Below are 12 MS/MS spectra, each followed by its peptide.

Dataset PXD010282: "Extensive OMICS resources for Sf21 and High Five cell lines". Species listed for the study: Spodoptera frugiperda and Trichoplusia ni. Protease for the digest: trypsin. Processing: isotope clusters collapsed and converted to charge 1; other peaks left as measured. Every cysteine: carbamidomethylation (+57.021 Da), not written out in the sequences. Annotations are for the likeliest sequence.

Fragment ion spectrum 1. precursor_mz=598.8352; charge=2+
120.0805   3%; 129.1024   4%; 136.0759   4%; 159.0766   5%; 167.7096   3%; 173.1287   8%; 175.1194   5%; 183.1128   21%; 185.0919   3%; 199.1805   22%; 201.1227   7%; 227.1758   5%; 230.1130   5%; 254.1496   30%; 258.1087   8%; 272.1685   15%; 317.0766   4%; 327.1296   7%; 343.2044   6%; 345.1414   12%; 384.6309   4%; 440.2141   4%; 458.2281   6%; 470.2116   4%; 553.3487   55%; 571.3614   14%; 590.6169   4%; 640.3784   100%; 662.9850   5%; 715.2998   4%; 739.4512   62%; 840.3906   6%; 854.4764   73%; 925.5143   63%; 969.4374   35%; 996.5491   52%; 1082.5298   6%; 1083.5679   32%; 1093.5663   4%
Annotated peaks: {"159.0766": "internal-SA", "173.1287": "a2", "175.1194": "y1", "183.1128": "b2-18", "185.0919": "internal-SP", "201.1227": "b2", "230.1130": "internal-SAA", "254.1496": "b3-18", "258.1087": "internal-AAD", "272.1685": "y2", "343.2044": "b4", "345.1414": "internal-SAAD", "440.2141": "b5-18", "458.2281": "b5", "553.3487": "y5", "640.3784": "y6", "739.4512": "y7", "854.4764": "b9", "925.5143": "b10", "996.5491": "y10", "1083.5679": "y11"}
Peptide: LSAADVSPIAPR
Match probability: 99%
Monoisotopic mass: 1195.6561 Da; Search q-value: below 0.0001; Taxon: Trichoplusia ni

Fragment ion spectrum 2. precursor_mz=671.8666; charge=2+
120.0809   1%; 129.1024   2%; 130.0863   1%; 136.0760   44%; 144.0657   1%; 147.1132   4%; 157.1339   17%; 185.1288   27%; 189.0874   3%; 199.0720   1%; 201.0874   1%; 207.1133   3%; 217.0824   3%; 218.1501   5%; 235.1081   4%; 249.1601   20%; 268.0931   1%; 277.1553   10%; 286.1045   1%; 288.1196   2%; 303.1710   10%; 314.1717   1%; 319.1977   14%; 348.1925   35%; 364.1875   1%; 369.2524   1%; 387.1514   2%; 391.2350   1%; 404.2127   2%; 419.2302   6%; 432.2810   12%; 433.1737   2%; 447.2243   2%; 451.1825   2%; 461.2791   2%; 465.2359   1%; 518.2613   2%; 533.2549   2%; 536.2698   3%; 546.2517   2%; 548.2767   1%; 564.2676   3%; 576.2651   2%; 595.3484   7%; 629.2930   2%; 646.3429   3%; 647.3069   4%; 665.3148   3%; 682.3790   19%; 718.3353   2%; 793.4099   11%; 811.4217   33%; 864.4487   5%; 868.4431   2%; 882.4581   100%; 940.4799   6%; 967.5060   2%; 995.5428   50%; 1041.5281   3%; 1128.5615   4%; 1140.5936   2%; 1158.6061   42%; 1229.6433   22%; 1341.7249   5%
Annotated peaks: {"129.1024": "y1-18", "130.0863": "y1-17", "136.0760": "immonium Y", "147.1132": "y1", "157.1339": "a2", "185.1288": "b2", "189.0874": "internal-ES-28", "199.0720": "internal-ES-18", "201.0874": "internal-AE", "207.1133": "internal-AY-28", "217.0824": "internal-ES", "218.1501": "y2", "235.1081": "internal-AY", "249.1601": "internal-YL-28", "277.1553": "internal-YL", "288.1196": "internal-AES", "314.1717": "internal-LAE", "319.1977": "y3", "348.1925": "b3", "364.1875": "internal-SYL", "419.2302": "internal-AYLA", "432.2810": "y4", "451.1825": "internal-AESY", "461.2791": "b4", "465.2359": "internal-SYLT", "595.3484": "y5", "682.3790": "y6", "793.4099": "y7-18", "811.4217": "y7", "864.4487": "y8-18", "882.4581": "y8", "995.5428": "y9", "1140.5936": "y10-18", "1158.6061": "y10", "1229.6433": "y11"}
Peptide: IAYLAESYLTAK
Match probability: 99%
Monoisotopic mass: 1341.7180 Da; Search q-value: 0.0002; Taxon: Trichoplusia ni

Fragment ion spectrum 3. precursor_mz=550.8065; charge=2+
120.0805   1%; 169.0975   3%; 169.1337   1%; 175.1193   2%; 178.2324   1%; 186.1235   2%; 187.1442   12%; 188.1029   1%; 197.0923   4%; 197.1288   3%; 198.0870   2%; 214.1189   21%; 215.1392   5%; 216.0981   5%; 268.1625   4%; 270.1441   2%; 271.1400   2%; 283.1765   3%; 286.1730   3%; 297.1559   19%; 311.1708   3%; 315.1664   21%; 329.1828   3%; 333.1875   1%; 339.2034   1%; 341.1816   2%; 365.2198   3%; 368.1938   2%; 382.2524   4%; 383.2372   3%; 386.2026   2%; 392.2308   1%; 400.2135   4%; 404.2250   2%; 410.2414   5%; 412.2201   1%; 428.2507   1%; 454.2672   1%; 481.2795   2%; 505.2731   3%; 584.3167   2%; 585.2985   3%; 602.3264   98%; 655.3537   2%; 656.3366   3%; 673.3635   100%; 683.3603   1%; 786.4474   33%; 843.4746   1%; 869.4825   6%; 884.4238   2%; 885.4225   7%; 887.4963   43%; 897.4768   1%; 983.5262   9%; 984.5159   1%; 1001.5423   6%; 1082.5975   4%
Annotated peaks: {"169.0975": "internal-AP", "175.1193": "y1", "186.1235": "a2", "187.1442": "internal-TI-28", "188.1029": "internal-NT-28", "197.0923": "b2-17", "197.1288": "internal-TI-18", "198.0870": "internal-NT-18", "214.1189": "b2", "215.1392": "internal-TI", "216.0981": "internal-NT", "270.1441": "internal-APT", "297.1559": "b3-18", "311.1708": "internal-NTI-18", "315.1664": "b3", "329.1828": "internal-NTI", "333.1875": "y3", "341.1816": "internal-APTA", "404.2250": "y4", "410.2414": "b4-18", "428.2507": "b4", "481.2795": "b5-18", "505.2731": "y5", "584.3167": "y6-18", "585.2985": "y6-17", "602.3264": "y6", "655.3537": "y7-18", "656.3366": "y7-17", "673.3635": "y7", "786.4474": "y8", "869.4825": "y9-18", "887.4963": "y9", "983.5262": "y10-18", "984.5159": "y10-17", "1001.5423": "y10"}
Peptide: VNTIAPTAASR
Match probability: 99%
Monoisotopic mass: 1099.5986 Da; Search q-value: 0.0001; Taxon: Trichoplusia ni

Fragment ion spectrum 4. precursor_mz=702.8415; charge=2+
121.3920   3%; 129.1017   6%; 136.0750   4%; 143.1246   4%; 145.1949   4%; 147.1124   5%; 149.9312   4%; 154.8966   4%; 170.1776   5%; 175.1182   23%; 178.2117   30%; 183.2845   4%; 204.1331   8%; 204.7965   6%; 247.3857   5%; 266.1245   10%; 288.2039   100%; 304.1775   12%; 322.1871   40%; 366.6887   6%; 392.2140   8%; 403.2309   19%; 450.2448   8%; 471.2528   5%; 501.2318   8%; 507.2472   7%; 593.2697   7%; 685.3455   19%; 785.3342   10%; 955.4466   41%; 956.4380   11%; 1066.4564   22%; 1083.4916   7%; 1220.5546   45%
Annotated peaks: {"129.1017": "y1-18", "136.0750": "immonium Y", "147.1124": "y1", "204.1331": "y2", "266.1245": "internal-HQ", "304.1775": "b3-18", "322.1871": "b3", "392.2140": "y4", "450.2448": "b4", "507.2472": "y5", "785.3342": "y7", "955.4466": "y9", "1066.4564": "y10-17", "1083.4916": "y10", "1220.5546": "y11"}
Peptide: ALHQGLYDDSTGK
Match probability: 99%
Monoisotopic mass: 1403.6681 Da; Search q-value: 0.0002

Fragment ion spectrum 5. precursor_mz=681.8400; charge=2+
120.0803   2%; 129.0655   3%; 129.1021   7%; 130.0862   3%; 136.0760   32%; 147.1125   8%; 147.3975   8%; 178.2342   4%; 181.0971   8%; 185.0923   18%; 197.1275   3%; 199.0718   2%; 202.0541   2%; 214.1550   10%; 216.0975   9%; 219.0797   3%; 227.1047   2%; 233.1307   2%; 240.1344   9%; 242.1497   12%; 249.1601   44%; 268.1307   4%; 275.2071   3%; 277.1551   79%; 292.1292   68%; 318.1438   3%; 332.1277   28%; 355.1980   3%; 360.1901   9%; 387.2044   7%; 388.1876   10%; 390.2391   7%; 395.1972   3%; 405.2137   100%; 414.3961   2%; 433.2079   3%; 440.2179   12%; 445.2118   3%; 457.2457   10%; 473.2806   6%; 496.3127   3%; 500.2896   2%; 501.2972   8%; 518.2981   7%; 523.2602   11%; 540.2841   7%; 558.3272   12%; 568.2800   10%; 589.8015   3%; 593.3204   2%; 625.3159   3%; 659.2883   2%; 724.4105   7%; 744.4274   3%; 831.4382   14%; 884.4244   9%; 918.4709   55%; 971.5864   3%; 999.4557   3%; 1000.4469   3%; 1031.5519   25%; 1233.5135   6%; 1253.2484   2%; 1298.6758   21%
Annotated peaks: {"129.1021": "y1-18", "130.0862": "y1-17", "147.1125": "y1", "185.0923": "b2", "268.1307": "b3-64", "275.2071": "y2", "332.1277": "b3", "355.1980": "internal-PEK", "445.2118": "b4", "501.2972": "y4", "558.3272": "y5", "589.8015": "y10^2", "593.3204": "y11-64^2", "625.3159": "y11^2", "831.4382": "y7", "918.4709": "y8", "1031.5519": "y9"}
Peptide: (+42.01)-AAM(+15.99)ISSWGPEKK
Match probability: 99%
Monoisotopic mass: 1361.6649 Da; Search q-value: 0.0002; Taxon: Trichoplusia ni

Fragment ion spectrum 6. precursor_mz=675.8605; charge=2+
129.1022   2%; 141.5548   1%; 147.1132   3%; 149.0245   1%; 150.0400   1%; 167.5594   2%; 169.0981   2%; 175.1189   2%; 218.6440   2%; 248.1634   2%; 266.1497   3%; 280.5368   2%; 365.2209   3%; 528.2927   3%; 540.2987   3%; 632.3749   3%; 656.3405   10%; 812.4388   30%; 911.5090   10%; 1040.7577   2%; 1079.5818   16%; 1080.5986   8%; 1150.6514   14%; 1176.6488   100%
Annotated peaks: {"169.0981": "internal-PA", "175.1189": "y1", "266.1497": "internal-PPA", "365.2209": "internal-PPAV", "528.2927": "y6", "540.2987": "y13^2", "656.3405": "y8", "812.4388": "y10", "911.5090": "y11", "1079.5818": "y13", "1176.6488": "y14"}
Peptide: SSPPAVGVGAGPAGAR
Match probability: 90%
Monoisotopic mass: 1349.7052 Da; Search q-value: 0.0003; Taxon: Trichoplusia ni

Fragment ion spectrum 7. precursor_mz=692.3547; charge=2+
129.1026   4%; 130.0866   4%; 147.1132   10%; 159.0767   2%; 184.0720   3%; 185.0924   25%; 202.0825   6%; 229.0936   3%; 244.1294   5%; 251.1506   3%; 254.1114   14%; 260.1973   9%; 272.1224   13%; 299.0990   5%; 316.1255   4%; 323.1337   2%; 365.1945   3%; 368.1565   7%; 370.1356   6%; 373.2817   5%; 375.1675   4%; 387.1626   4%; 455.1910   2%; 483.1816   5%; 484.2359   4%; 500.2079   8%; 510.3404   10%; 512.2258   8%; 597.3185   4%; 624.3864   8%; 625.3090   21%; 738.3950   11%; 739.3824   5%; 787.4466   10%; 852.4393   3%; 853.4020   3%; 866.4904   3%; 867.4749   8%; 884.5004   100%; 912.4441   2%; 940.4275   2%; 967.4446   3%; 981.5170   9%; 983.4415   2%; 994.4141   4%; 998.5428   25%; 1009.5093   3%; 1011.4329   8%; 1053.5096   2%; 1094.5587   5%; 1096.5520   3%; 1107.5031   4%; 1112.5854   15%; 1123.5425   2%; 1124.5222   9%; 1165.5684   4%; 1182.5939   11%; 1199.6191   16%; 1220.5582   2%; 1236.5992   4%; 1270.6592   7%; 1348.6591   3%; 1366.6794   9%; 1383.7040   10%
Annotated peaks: {"129.1026": "y1-18", "130.0866": "y1-17", "147.1132": "y1", "159.0767": "internal-AS", "184.0720": "internal-SN-18", "185.0924": "b2", "202.0825": "internal-SN", "229.0936": "internal-NN", "244.1294": "a3", "251.1506": "internal-HL", "254.1114": "b3-18", "260.1973": "y2", "272.1224": "b3", "316.1255": "internal-SNN", "365.1945": "internal-NHL", "368.1565": "b4-18", "373.2817": "y3", "375.1675": "internal-NPY", "387.1626": "internal-ASNN", "483.1816": "b5-17", "500.2079": "b5", "510.3404": "y4", "512.2258": "internal-PYNH", "624.3864": "y5", "625.3090": "internal-PYNHL", "738.3950": "internal-PYNHLL", "787.4466": "y6", "867.4749": "y7-17", "884.5004": "y7", "981.5170": "y8-17", "983.4415": "a9", "998.5428": "y8", "1011.4329": "b9", "1112.5854": "y9", "1124.5222": "b10", "1182.5939": "y10-17", "1199.6191": "y10", "1270.6592": "y11", "1383.7040": "precursor"}
Peptide: (+42.01)-AASNNPYNHLLK
Match probability: 99%
Monoisotopic mass: 1382.6943 Da; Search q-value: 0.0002; Taxon: Trichoplusia ni

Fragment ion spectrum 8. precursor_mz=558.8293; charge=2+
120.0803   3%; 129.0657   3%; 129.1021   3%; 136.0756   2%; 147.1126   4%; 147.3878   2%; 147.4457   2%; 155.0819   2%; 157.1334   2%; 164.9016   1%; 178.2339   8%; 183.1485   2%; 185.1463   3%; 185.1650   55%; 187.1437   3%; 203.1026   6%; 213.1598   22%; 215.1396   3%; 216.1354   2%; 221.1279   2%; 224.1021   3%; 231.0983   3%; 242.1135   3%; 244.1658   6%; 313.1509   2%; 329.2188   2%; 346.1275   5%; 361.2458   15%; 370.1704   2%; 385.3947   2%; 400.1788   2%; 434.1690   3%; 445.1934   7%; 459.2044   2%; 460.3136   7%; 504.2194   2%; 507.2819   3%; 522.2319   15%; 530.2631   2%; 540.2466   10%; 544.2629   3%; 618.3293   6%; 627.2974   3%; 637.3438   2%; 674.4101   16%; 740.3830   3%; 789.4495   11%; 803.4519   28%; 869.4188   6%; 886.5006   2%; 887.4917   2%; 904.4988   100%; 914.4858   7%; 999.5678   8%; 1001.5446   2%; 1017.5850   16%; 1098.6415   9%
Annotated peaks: {"129.1021": "y1-18", "147.1126": "y1", "185.1650": "a2", "187.1437": "internal-LT-28", "203.1026": "internal-TE-28", "213.1598": "b2", "215.1396": "internal-LT", "231.0983": "internal-TE", "346.1275": "internal-TED", "361.2458": "y3", "445.1934": "internal-TEDV", "460.3136": "y4", "674.4101": "y6", "803.4519": "y7", "904.4988": "y8", "999.5678": "y9-18", "1017.5850": "y9"}
Peptide: VLTEDVVTIK
Match probability: 99%
Monoisotopic mass: 1115.6438 Da; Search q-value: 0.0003; Taxon: Trichoplusia ni

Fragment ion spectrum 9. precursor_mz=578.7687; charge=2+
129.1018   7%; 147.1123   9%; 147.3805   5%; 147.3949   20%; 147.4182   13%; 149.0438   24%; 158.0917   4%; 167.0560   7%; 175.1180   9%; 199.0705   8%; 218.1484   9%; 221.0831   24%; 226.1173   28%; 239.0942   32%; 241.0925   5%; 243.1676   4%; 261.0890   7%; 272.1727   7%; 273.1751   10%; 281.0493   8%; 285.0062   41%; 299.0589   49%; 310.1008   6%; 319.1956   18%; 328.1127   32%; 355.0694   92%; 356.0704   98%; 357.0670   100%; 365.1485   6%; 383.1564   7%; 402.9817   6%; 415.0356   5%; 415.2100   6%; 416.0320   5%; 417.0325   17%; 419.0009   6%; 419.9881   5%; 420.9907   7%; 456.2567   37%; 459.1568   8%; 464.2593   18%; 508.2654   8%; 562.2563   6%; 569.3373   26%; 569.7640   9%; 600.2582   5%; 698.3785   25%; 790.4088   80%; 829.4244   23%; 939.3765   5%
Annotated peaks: {"129.1018": "y1-18", "147.1123": "y1", "199.0705": "b2", "218.1484": "y2", "310.1008": "b3-18", "319.1956": "y3", "328.1127": "b3", "415.2100": "y7^2", "456.2567": "y4", "459.1568": "b4", "569.3373": "y5", "569.7640": "precursor-18^2", "698.3785": "y6", "829.4244": "y7", "939.3765": "b8"}
Peptide: (-17.03)-QSEMEIHTAK
Match probability: 99%
Monoisotopic mass: 1155.5230 Da; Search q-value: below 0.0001; Taxon: Trichoplusia ni

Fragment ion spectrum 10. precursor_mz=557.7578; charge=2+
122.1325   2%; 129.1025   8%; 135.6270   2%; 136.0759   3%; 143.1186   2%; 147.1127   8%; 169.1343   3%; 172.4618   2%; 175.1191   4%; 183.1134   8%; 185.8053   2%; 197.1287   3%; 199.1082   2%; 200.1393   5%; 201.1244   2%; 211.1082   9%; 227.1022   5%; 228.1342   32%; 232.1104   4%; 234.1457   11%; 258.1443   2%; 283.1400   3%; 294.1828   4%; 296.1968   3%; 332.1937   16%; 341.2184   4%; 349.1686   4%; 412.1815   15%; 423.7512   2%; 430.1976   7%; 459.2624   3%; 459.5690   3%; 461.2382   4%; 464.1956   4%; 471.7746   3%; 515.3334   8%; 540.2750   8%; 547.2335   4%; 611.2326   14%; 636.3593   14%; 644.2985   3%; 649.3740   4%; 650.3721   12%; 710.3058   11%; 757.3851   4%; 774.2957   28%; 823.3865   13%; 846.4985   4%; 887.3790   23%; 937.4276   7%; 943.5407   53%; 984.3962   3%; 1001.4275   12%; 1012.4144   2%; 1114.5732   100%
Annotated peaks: {"129.1025": "y1-18", "136.0759": "immonium Y", "147.1127": "y1", "200.1393": "a2", "211.1082": "b2-17", "228.1342": "b2", "234.1457": "y2", "341.2184": "b3", "349.1686": "y3", "464.1956": "y4", "547.2335": "y5-64", "611.2326": "y5", "774.2957": "y6", "823.3865": "y7-64", "887.3790": "y7", "937.4276": "y8-64", "984.3962": "y8-17", "1001.4275": "y8"}
Peptide: LNLYM(+15.99)DDSK
Match probability: 99%
Monoisotopic mass: 1113.5012 Da; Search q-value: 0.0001; Taxon: Trichoplusia ni

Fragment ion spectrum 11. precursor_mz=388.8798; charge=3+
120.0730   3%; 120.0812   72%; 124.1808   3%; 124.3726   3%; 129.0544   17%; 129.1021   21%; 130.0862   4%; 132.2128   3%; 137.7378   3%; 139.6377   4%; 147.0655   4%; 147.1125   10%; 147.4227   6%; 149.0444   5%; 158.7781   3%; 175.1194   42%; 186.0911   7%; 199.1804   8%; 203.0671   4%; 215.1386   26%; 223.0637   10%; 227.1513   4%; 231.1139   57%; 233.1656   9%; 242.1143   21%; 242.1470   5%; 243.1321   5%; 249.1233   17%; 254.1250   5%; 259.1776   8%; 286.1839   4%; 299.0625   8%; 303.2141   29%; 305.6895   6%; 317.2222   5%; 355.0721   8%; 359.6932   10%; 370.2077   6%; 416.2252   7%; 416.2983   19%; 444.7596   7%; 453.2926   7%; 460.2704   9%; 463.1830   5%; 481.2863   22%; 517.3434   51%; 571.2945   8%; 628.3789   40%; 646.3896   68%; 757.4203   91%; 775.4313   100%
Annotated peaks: {"120.0812": "immonium F", "175.1194": "y1", "215.1386": "internal-TI", "243.1321": "internal-LE", "249.1233": "a2", "259.1776": "y4^2", "286.1839": "y2-17", "303.2141": "y2", "416.2983": "y3", "444.7596": "y7^2", "517.3434": "y4", "628.3789": "y5-18", "646.3896": "y5", "757.4203": "y6-18", "775.4313": "y6"}
Peptide: EFLEETIKR
Match probability: 99%
Monoisotopic mass: 1163.6186 Da; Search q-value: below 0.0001

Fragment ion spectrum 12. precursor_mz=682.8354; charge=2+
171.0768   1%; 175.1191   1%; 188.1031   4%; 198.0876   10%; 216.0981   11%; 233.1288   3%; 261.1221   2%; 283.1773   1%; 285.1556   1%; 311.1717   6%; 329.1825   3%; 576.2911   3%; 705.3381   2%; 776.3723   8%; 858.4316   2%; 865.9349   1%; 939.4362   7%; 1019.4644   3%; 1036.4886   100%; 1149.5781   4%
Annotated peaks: {"175.1191": "y1", "188.1031": "a2", "198.0876": "b2-18", "216.0981": "b2", "233.1288": "internal-PY-28", "261.1221": "internal-PY", "311.1717": "b3-18", "329.1825": "b3", "576.2911": "y4", "705.3381": "y5", "776.3723": "y6", "939.4362": "y7", "1019.4644": "y8-17", "1036.4886": "y8", "1149.5781": "y9"}
Peptide: NTIPYAEQLCR
Match probability: 99%
Monoisotopic mass: 1363.6554 Da; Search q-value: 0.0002; Taxon: Trichoplusia ni